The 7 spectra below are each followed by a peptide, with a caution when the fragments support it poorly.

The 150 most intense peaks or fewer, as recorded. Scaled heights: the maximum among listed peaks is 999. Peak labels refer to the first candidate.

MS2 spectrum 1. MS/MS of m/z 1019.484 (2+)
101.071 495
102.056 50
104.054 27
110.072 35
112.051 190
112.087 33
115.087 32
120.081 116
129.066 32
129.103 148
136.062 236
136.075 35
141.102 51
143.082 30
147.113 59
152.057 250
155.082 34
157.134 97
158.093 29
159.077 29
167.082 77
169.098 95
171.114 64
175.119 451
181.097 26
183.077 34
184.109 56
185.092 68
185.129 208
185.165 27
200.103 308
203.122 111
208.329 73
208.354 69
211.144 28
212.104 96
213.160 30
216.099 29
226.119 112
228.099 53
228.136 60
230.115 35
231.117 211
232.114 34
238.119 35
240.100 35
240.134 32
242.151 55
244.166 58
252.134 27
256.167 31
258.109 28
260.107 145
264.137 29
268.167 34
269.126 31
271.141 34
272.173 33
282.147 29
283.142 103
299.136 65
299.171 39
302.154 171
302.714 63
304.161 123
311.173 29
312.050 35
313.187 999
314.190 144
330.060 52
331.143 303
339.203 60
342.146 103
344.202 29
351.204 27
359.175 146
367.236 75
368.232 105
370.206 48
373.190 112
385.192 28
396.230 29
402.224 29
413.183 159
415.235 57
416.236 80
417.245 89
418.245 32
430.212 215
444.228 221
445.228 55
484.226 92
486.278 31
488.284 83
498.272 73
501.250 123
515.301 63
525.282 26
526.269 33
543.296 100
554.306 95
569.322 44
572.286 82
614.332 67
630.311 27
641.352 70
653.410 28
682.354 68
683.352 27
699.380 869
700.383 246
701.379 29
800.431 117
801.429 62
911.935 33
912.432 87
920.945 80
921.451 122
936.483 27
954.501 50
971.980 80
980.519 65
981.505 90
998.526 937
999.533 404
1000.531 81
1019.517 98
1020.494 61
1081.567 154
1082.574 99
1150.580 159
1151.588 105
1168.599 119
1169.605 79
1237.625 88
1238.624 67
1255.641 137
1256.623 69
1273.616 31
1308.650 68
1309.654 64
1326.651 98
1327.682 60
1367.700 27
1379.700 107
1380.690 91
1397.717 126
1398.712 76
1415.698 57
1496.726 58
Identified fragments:
* 175.119 = y1
* 304.161 = y2
* 417.245 = y3
* 488.284 = y4
* 699.380 = y6
* 800.431 = y7
* 998.526 = y9
* 185.129 = b2
* 313.187 = b3
* 444.228 = b4
* 543.296 = b5
* 614.332 = b6
* 158.093 = y1-NH3
* 682.354 = y6-NH3
* 980.519 = y9-H2O
* 981.505 = y9-NH3
* 1081.567 = y10-H3PO4
* 1168.599 = y11-H3PO4
* 1255.641 = y12-H3PO4
* 1326.651 = y13-H3PO4
* 1397.717 = y14-H3PO4
* 525.282 = b5-H2O
* 526.269 = b5-NH3
* 157.134 = a2
* 416.236 = a4
* 515.301 = a5
* 115.087 = internal AA-CO
* 143.082 = internal AA
* 159.077 = internal AS
* 171.114 = internal VA
* 184.109 = internal PN-CO
* 200.103 = internal AQ
* 203.122 = internal MV-CO
* 212.104 = internal PN
* 230.115 = internal AAS
* 231.117 = internal MV
* 242.151 = internal VAA
* 260.107 = internal QM
* 283.142 = internal PNA
* 299.171 = internal NAL
* 302.154 = internal MVA
* 331.143 = internal AQM
* 359.175 = internal QMV
* 373.190 = internal MVAA
* 430.212 = internal AQMV
* 101.071 = Imm-Q
* 102.056 = Imm-E
* 104.054 = Imm-M
* 112.087 = Imm-R-NH3
* 314.190 = b3 iso1
* 418.245 = y3 iso1
* 445.228 = b4 iso1
* 683.352 = y6-NH3 iso1
* 700.383 = y6 iso1
* 801.429 = y7 iso1
* 999.533 = y9 iso1
* 1000.531 = y9 iso2
* 1082.574 = y10-H3PO4 iso1
* 1169.605 = y11-H3PO4 iso1
* 1398.712 = y14-H3PO4 iso1
Peptide call: IAQMVAASST[Phospho]PTTPNALER
Confidence: very likely
Lower-ranked matches: IAQMVAASS[Phospho]TPTTPNALER (long shot); IAQMVAAS[Phospho]STPTTPNALER (long shot)
Positional isomers that this scan does not fully resolve.

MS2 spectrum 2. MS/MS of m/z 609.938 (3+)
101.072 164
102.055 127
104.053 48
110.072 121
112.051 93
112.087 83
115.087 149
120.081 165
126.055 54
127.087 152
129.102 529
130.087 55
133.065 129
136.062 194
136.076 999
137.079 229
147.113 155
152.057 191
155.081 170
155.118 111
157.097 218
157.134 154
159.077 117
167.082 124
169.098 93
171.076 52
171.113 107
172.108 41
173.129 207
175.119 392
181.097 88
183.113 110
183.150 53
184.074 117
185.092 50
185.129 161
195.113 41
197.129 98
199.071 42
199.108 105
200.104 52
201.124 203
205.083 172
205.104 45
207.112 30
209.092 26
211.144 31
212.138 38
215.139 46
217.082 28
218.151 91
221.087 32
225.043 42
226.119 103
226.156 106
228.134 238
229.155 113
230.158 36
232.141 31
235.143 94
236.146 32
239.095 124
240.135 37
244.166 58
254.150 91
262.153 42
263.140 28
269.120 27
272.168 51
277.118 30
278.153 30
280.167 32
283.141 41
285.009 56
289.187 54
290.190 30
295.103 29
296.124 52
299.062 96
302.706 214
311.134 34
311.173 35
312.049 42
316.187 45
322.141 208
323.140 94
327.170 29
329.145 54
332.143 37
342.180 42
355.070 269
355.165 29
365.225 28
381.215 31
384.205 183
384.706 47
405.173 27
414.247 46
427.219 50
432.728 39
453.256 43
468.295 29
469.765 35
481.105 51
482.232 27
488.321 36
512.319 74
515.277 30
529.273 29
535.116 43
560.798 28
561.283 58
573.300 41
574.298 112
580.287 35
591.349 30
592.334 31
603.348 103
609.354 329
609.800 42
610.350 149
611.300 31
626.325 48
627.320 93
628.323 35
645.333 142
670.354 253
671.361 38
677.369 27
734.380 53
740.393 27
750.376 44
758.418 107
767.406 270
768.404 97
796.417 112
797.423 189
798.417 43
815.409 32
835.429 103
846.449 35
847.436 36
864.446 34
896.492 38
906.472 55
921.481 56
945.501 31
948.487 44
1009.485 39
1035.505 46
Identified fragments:
* 175.119 = y1
* 573.300 = y5
* 670.354 = y6
* 767.406 = y7
* 384.205 = y7++
* 432.728 = y8++
* 921.481 = y9
* 159.077 = b2
* 327.170 = y6-NH3++
* 750.376 = y7-NH3
* 846.449 = y8-H2O
* 847.436 = y8-NH3
* 329.145 = b4-H3PO4
* 102.055 = Imm-E
* 112.087 = Imm-R-NH3
* 384.706 = y7++ iso1
* 671.361 = y6 iso1
* 768.404 = y7 iso1
Peptide call: SAS[Phospho]TSS[Phospho]ILGPPPTAPER
Confidence: long shot
Lower-ranked matches: SASTS[Phospho]S[Phospho]ILGPPPTAPER (long shot); SAST[Phospho]SS[Phospho]ILGPPPTAPER (long shot); SAS[Phospho]TS[Phospho]SILGPPPTAPER (long shot)
Positional isomers that this scan does not fully resolve.

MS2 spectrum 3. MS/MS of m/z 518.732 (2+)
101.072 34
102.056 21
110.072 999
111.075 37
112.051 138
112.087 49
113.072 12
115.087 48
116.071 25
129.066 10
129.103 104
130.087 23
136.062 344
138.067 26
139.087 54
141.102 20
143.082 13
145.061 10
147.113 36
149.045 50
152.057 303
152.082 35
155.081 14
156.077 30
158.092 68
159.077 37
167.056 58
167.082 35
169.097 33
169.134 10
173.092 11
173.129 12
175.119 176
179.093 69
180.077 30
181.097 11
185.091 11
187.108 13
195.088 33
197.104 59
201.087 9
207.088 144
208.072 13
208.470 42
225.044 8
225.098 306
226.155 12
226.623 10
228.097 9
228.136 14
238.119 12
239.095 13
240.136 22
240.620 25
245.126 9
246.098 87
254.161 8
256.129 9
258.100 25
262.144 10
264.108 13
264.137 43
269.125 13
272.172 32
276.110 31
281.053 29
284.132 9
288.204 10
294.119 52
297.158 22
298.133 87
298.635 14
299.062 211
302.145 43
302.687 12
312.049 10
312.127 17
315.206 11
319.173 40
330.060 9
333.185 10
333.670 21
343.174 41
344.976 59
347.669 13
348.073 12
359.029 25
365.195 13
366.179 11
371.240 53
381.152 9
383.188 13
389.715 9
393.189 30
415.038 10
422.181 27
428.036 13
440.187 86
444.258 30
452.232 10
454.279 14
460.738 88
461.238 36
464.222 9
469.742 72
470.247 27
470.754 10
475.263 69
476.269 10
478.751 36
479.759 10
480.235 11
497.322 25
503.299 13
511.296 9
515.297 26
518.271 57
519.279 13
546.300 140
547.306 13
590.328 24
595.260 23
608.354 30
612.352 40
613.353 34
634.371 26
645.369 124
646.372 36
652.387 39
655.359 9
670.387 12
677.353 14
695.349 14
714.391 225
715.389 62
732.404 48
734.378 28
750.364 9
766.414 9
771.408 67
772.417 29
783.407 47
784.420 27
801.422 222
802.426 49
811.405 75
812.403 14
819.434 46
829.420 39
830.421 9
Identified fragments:
* 175.119 = y1
* 319.173 = y3
* 475.263 = y5
* 546.300 = y6
* 645.369 = y7
* 225.098 = b2
* 158.092 = y1-NH3
* 245.126 = y2-NH3
* 302.145 = y3-NH3
* 714.391 = y8-H3PO4
* 801.422 = y9-H3PO4
* 207.088 = b2-H2O
* 294.119 = b3-H3PO4
* 393.189 = b4-H3PO4
* 464.222 = b5-H3PO4
* 197.104 = a2
* 469.742 = p-H3PO4++
* 101.072 = internal AG-CO
* 129.066 = internal AG
* 145.061 = internal GS
* 228.136 = internal VAG
* 110.072 = Imm-H
* 112.087 = Imm-R-NH3
* 111.075 = Imm-H iso1
* 470.247 = p-H3PO4++ iso1
* 476.269 = y5 iso1
* 547.306 = y6 iso1
* 646.372 = y7 iso1
* 715.389 = y8-H3PO4 iso1
* 802.426 = y9-H3PO4 iso1
Peptide call: HSS[Phospho]VAGVGSR
Confidence: very likely

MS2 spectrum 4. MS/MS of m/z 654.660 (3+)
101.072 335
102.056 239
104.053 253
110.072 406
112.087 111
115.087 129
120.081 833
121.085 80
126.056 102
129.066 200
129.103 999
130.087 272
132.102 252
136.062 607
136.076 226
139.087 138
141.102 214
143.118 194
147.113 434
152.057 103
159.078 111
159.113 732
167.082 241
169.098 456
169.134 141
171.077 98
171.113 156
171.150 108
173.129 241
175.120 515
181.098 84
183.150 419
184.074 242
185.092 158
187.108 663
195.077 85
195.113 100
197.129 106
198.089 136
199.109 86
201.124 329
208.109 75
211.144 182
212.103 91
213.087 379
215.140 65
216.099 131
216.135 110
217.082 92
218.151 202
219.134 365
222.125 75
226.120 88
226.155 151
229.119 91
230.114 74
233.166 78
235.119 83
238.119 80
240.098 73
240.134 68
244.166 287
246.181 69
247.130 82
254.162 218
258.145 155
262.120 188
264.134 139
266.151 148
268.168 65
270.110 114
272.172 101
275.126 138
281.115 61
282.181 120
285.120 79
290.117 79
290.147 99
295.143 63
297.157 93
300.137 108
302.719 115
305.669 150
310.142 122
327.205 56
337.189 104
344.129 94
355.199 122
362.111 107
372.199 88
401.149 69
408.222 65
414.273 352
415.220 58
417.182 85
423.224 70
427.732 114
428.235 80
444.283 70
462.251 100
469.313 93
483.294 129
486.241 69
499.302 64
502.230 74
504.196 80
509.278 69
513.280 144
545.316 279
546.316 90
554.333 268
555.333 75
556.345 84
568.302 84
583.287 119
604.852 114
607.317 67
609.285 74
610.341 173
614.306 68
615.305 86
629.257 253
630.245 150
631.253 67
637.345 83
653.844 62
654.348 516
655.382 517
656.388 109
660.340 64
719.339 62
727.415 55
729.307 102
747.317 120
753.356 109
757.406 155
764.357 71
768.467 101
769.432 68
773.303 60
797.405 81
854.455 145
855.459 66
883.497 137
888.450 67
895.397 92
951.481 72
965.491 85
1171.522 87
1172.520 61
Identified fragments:
* 147.113 = y1
* 218.151 = y2
* 159.113 = y3++
* 414.273 = y4
* 753.356 = y7
* 187.108 = b2
* 258.145 = b3
* 355.199 = b4
* 129.103 = y1-H2O
* 130.087 = y1-NH3
* 201.124 = y2-NH3
* 483.294 = y5-H3PO4
* 554.333 = y6-H3PO4
* 768.467 = y8-H3PO4
* 883.497 = y9-H3PO4
* 169.098 = b2-H2O
* 240.134 = b3-H2O
* 337.189 = b4-H2O
* 327.205 = a4
* 268.168 = internal VAP
* 282.181 = internal API
* 344.129 = internal PDM
* 401.149 = internal PDMG
* 417.182 = internal DMGL
* 423.224 = internal PIPD
* 629.257 = internal PDMGLD
* 104.053 = Imm-M
* 555.333 = y6-H3PO4 iso1
Peptide call: SVAPIPDMGLDLTAS[Phospho]PVAK
Confidence: near certain

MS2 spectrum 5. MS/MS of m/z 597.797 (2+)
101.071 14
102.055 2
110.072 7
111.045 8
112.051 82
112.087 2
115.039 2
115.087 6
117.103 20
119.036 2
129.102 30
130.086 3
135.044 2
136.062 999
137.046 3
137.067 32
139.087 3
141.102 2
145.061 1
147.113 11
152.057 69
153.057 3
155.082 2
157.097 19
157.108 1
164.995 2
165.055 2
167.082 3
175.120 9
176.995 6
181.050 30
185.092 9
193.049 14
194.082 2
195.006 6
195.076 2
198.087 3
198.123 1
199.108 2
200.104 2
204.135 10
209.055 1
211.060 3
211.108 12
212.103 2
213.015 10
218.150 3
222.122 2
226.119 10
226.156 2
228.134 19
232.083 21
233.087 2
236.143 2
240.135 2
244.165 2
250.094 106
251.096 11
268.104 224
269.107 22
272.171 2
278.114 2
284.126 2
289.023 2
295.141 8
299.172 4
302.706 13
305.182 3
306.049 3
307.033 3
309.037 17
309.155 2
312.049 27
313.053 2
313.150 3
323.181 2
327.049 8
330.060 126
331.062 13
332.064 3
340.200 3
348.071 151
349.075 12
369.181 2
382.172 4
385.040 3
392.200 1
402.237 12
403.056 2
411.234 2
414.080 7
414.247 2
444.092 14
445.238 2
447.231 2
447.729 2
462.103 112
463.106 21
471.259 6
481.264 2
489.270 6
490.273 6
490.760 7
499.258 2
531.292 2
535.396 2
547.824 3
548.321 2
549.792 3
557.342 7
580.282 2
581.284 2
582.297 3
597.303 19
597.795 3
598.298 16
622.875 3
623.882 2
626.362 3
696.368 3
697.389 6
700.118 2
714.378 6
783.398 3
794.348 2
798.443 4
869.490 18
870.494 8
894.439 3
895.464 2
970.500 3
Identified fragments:
* 147.113 = y1
* 218.150 = y2
* 557.342 = y5
* 228.134 = b2
* 299.172 = b3
* 471.259 = b5
* 129.102 = y1-H2O
* 130.086 = y1-NH3
* 626.362 = y6-H3PO4
* 697.389 = y7-H3PO4
* 798.443 = y8-H3PO4
* 869.490 = y9-H3PO4
* 211.108 = b2-NH3
* 597.795 = p++
* 101.071 = Imm-Q
* 870.494 = y9-H3PO4 iso1
Peptide call: VQATAS[Phospho]PNKAK
Confidence: toss-up
Lower-ranked matches: VQAT[Phospho]ASPNKAK (long shot)
Positional isomers that this scan does not fully resolve.

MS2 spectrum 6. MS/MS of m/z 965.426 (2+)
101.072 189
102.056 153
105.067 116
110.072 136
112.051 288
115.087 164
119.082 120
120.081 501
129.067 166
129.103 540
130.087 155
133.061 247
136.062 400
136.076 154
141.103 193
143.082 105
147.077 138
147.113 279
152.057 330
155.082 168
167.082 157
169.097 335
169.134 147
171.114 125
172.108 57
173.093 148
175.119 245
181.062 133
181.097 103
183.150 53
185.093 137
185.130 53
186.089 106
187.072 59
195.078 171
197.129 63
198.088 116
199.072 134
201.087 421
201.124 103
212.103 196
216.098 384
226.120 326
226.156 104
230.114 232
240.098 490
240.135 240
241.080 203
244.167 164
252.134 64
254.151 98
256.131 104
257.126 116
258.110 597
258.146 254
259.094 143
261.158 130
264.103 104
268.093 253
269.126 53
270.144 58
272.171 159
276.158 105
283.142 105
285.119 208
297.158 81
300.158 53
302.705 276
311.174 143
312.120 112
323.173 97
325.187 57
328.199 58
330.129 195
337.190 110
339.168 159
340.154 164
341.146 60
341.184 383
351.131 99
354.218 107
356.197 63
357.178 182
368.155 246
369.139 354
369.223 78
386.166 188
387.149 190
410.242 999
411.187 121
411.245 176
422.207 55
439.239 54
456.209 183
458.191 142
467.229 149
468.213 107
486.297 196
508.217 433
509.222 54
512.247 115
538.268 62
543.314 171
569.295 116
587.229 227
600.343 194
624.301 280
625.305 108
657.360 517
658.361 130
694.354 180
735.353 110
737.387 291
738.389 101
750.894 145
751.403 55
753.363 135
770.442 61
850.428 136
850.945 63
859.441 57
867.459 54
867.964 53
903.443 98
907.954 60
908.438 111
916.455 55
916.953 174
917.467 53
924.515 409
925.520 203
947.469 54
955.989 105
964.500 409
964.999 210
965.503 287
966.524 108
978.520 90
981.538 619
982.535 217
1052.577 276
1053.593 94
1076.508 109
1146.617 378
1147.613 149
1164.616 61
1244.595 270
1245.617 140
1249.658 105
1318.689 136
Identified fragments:
* 147.113 = y1
* 276.158 = y2
* 486.297 = y4
* 543.314 = y5
* 600.343 = y6
* 657.360 = y7
* 770.442 = y8
* 924.515 = y10
* 981.538 = y11
* 1052.577 = y12
* 216.098 = b2
* 129.103 = y1-H2O
* 130.087 = y1-NH3
* 258.146 = y2-H2O
* 1249.658 = y14-H3PO4
* 198.088 = b2-H2O
* 199.072 = b2-NH3
* 285.119 = b3-H3PO4
* 386.166 = b4-H3PO4
* 101.072 = Imm-Q
* 102.056 = Imm-E
* 658.361 = y7 iso1
* 925.520 = y10 iso1
* 982.535 = y11 iso1
Peptide call: SQS[Phospho]TVS[Phospho]QAGPGLGGGPLEK
Confidence: likely
Lower-ranked matches: SQST[Phospho]VS[Phospho]QAGPGLGGGPLEK (long shot)
Positional isomers that this scan does not fully resolve.

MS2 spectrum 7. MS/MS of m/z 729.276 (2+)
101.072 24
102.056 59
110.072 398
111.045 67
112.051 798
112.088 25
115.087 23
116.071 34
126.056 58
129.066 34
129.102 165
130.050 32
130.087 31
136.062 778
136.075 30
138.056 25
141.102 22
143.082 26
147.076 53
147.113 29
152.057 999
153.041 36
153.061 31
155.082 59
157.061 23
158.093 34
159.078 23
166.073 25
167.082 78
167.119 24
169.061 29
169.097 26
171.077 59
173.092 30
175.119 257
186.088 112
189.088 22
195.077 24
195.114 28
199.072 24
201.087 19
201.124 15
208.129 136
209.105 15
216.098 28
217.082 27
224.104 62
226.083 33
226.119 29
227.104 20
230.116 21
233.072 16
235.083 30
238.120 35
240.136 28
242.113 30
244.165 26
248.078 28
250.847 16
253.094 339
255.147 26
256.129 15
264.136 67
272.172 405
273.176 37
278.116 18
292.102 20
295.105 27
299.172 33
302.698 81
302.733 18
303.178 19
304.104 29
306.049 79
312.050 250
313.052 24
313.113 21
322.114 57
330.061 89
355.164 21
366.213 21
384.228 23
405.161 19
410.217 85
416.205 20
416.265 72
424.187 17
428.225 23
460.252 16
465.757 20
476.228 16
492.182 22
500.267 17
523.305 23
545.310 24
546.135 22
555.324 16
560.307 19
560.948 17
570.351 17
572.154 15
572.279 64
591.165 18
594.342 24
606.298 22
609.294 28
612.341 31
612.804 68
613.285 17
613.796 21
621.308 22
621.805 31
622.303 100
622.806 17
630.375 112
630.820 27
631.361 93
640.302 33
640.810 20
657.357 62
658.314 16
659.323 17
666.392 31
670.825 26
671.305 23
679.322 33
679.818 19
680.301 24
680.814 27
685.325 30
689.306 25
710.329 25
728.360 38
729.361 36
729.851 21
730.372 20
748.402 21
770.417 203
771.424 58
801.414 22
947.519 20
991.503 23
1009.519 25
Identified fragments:
* 175.119 = y1
* 303.178 = y2
* 416.265 = y3
* 545.310 = y4
* 770.417 = y7
* 253.094 = b2
* 158.093 = y1-NH3
* 235.083 = b2-H2O
* 322.114 = b3-H3PO4
* 680.301 = p-H3PO4++
* 101.072 = Imm-Q
* 102.056 = Imm-E
* 110.072 = Imm-H
* 112.088 = Imm-R-NH3
* 771.424 = y7 iso1
Peptide call: HDS[Phospho]TS[Phospho]PGAELQR
Confidence: toss-up
Lower-ranked matches: HDS[Phospho]T[Phospho]SPGAELQR (long shot); HDST[Phospho]S[Phospho]PGAELQR (long shot)
Positional isomers that this scan does not fully resolve.

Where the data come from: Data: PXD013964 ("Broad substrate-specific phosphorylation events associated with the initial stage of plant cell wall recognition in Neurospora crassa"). Origin (species): Neurospora crassa. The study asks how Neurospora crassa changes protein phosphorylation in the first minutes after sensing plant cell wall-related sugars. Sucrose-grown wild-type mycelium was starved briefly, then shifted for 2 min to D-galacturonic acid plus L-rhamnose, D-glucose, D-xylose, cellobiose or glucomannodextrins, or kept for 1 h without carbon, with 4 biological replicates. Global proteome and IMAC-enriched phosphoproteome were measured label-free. Proteolysis was carried out with trypsin. Which instrument? Q Exactive.